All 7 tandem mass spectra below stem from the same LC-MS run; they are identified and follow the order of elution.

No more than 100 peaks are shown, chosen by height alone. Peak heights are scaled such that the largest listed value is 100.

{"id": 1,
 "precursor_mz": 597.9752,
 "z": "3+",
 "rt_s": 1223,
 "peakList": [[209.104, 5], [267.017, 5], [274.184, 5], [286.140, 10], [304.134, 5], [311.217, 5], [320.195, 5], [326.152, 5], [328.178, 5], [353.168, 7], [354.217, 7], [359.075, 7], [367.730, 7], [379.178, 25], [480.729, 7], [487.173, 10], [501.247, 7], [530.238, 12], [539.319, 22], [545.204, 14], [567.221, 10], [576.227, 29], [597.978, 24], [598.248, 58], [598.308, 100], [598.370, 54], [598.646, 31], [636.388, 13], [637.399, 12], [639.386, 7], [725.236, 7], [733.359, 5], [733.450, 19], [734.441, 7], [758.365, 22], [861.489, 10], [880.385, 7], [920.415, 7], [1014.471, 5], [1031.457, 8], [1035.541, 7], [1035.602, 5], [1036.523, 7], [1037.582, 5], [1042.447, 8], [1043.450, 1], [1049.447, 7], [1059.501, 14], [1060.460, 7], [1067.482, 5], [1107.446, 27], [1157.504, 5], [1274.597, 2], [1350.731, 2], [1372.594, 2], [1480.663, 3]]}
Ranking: {"RREEADSSGAPPPAPVR": 0.90}
Monoisotopic mass: 1790.9024 Da | Error: +0.8 ppm | Observed mass: 1790.904 Da | Residues the ladder does not order: R1-D6, G9-A10, P13-P15, V16-R17
Fragment matches: 274.184 y2, 354.217 y3-NH3, 379.178 b6^2+, 530.238 b10^2+, 539.319 y5, 636.388 y6, 861.489 y9, 1035.541 y11, 1042.447 b10-NH3, 1043.450 b10-NH3 M+1, 1059.501 b10

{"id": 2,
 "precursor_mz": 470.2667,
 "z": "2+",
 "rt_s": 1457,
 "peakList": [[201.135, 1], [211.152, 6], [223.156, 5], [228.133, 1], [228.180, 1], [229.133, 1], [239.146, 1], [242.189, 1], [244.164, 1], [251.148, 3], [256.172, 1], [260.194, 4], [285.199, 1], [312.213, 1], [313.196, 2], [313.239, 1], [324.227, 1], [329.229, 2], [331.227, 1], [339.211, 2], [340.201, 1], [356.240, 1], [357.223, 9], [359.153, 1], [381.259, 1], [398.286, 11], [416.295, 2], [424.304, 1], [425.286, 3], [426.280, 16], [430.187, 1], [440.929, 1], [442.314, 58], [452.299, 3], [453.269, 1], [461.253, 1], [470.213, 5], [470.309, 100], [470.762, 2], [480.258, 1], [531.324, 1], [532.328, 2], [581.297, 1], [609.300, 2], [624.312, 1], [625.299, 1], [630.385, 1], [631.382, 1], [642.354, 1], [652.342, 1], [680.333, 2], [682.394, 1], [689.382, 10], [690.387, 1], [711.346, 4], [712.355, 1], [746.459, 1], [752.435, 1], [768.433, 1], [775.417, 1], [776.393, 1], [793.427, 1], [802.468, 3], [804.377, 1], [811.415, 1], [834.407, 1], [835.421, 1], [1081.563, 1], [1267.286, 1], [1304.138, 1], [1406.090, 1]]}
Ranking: {"HISAAEALK": 0.99}
Monoisotopic mass: 938.5185 Da | Error: +0.3 ppm | Observed mass: 938.519 Da | Residues the ladder does not order: S3-A4
Fragment matches: 223.156 a2, 242.189 y2-H2O, 251.148 b2, 260.194 y2, 461.253 precursor-H2O^2+, 480.258 b5, 531.324 y5, 609.300 b6, 652.342 a7, 680.333 b7, 689.382 y7, 690.387 y7 M+1, 775.417 b8-H2O, 793.427 b8, 802.468 y8

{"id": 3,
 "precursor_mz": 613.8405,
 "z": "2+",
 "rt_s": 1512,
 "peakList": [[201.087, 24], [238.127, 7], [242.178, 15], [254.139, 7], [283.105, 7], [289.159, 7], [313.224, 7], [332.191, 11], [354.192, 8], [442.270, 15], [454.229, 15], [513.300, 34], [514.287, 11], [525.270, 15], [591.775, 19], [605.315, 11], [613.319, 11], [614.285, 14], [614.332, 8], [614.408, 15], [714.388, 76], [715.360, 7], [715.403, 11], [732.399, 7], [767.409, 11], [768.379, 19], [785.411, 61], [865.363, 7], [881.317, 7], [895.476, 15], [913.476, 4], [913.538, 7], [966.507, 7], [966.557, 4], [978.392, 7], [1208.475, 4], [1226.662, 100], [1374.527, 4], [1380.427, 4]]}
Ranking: {"AEIKAPEGVANK": 0.90}
Monoisotopic mass: 1225.6667 Da | Error: -0.2 ppm | Observed mass: 1225.666 Da | Residues the ladder does not order: A1-E2, I3-K4, P6-V9, N11-K12
Fragment matches: 201.087 b2, 313.224 internal-IKA, 332.191 y3, 442.270 b4, 454.229 internal-PEGVA, 513.300 b5, 605.315 precursor-NH3^2+, 714.388 y7, 767.409 y8-H2O, 768.379 y8-NH3, 785.411 y8, 895.476 b9, 966.507 b10, 1226.662 precursor

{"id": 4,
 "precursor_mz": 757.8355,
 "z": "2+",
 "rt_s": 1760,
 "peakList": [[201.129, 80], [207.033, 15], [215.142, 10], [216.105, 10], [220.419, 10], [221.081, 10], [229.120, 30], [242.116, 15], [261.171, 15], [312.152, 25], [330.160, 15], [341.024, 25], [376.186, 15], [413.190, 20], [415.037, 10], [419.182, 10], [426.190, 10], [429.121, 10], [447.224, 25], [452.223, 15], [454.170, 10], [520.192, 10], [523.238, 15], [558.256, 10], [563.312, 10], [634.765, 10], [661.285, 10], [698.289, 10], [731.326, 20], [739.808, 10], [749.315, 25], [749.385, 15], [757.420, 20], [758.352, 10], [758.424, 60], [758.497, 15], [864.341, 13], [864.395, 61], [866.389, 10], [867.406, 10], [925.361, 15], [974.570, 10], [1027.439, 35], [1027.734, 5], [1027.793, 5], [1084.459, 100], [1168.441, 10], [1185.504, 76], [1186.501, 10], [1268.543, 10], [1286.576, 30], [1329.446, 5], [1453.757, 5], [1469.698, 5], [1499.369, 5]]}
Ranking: {"DLTTGYDSSQADNK": 0.90}
Monoisotopic mass: 1513.6532 Da | Error: +2.1 ppm | Observed mass: 1513.656 Da | Residues the ladder does not order: D1-L2, Y6-Q10, D12-K14
Fragment matches: 215.142 internal-LT, 229.120 b2, 312.152 b3-H2O, 376.186 y3, 447.224 y4, 558.256 y5-NH3, 634.765 y12-H2O^2+, 731.326 y7-H2O, 749.315 precursor-NH3^2+, 1027.439 y9, 1084.459 y10, 1185.504 y11, 1186.501 y11 M+1, 1268.543 y12-H2O, 1286.576 y12

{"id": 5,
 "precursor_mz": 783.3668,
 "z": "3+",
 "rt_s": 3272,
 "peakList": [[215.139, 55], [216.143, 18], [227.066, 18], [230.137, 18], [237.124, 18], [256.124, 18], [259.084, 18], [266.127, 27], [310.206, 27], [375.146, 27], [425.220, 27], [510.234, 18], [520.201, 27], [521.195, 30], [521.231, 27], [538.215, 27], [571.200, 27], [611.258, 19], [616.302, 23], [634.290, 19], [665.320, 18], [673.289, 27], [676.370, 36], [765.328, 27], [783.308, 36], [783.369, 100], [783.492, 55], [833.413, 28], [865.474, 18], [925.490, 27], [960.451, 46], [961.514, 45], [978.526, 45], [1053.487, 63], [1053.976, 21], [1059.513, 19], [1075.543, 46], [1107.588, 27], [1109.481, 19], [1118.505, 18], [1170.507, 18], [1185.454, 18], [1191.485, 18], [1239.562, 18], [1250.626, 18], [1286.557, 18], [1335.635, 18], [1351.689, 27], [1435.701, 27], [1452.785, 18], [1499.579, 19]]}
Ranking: {"IEWMESHQEAELEDFQAKK": 0.90}
Monoisotopic mass: 2347.0791 Da | Error: -0.2 ppm | Observed mass: 2347.079 Da | Residues the ladder does not order: I1-E2, M4-H7, L12-K19
Fragment matches: 215.139 a2, 216.143 a2 M+1, 521.231 b8^2+, 783.369 precursor^3+, 960.451 y16^2+, 961.514 y8-NH3, 978.526 y8, 1053.487 y17^2+, 1107.588 y9, 1109.481 y18-NH3^2+, 1170.507 b9, 1435.701 y12

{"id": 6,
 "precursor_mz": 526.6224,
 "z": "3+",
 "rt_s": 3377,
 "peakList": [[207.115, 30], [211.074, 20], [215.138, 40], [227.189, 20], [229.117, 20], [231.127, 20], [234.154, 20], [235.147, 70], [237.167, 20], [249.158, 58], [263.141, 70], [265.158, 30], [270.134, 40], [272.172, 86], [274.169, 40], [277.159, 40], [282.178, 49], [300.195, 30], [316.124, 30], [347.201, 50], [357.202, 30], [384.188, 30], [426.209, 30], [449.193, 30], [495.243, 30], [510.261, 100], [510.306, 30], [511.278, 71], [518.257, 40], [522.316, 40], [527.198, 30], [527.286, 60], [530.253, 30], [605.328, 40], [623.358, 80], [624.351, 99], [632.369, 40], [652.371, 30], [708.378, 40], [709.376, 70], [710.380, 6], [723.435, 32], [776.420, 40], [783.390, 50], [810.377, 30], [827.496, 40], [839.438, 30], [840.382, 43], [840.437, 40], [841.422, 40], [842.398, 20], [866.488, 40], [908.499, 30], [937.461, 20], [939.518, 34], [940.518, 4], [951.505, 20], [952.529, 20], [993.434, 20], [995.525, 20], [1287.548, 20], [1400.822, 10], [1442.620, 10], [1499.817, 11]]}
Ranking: {"VTVVSPSDAVLYTAR": 0.90}
Monoisotopic mass: 1576.8461 Da | Error: -0.4 ppm | Observed mass: 1576.845 Da | Residues the ladder does not order: V1-V3, V4-P6, D8-V10, T13-R15
Fragment matches: 282.178 b3-H2O, 300.195 b3, 347.201 y3, 510.261 y4, 623.358 y5, 652.371 b7-H2O, 776.420 y7-NH3, 908.499 y8, 995.525 y9

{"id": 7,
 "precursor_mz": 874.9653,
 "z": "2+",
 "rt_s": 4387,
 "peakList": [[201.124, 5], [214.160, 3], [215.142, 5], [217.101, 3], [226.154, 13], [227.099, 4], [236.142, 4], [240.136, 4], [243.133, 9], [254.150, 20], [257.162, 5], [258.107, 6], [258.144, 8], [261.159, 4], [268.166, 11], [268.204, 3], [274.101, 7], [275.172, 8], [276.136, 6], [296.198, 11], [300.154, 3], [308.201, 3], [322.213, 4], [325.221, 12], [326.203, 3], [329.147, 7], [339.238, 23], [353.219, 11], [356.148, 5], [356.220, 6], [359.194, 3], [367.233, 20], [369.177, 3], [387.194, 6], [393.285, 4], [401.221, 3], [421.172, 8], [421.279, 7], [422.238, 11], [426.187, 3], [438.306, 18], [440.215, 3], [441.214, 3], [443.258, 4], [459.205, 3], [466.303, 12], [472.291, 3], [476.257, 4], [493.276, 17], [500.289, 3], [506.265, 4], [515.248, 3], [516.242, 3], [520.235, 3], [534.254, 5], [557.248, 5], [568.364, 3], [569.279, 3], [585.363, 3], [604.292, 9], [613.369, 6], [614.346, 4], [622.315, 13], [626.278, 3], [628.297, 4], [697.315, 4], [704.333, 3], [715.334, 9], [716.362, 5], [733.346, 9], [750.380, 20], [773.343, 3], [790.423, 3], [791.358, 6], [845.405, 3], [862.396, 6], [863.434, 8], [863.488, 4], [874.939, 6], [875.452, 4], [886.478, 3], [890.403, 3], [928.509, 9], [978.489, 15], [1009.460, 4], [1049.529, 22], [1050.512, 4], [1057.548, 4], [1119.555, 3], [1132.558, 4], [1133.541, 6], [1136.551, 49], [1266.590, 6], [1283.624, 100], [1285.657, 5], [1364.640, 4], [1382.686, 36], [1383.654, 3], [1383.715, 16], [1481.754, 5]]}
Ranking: {"LGPVVFSADIQEAFQK": 0.99}
Monoisotopic mass: 1747.9145 Da | Error: +0.9 ppm | Observed mass: 1747.916 Da | Residues the ladder does not order: L1-P3, Q15-K16
Fragment matches: 254.150 internal-GPV, 257.162 y2-H2O, 258.107 internal-QE, 258.144 y2-NH3, 268.166 b3, 274.101 internal-SAD, 275.172 y2, 276.136 internal-FQ, 296.198 internal-PVV, 300.154 internal-ADI, 329.147 internal-QEA, 339.238 a4, 353.219 internal-GPVV, 367.233 b4, 421.172 internal-FSAD, 422.238 y3, 438.306 a5, 466.303 b5, 476.257 y4-NH3, 493.276 y4, 613.369 b6, 622.315 y5, 733.346 y6-NH3, 750.380 y6, 886.478 b9, 978.489 y8, 1049.529 y9, 1136.551 y10, 1266.590 y11-NH3, 1283.624 y11, 1382.686 y12, 1481.754 y13

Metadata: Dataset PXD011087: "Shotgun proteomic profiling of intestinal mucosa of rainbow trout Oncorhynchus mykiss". Sample source (organism): Oncorhynchus mykiss. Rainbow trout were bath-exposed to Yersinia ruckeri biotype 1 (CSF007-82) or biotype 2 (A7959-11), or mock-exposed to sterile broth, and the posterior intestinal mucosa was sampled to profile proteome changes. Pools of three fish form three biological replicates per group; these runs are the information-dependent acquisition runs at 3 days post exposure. Conditions of this sample: material: posterior intestinal mucosa; treatment: Yersinia ruckeri biotype 2 (A7959-11) bath exposure; time: 3 days post exposure; extract: FASP tryptic digest. Enzymatic digestion was performed using trypsin. MS instrument: TripleTOF 5600.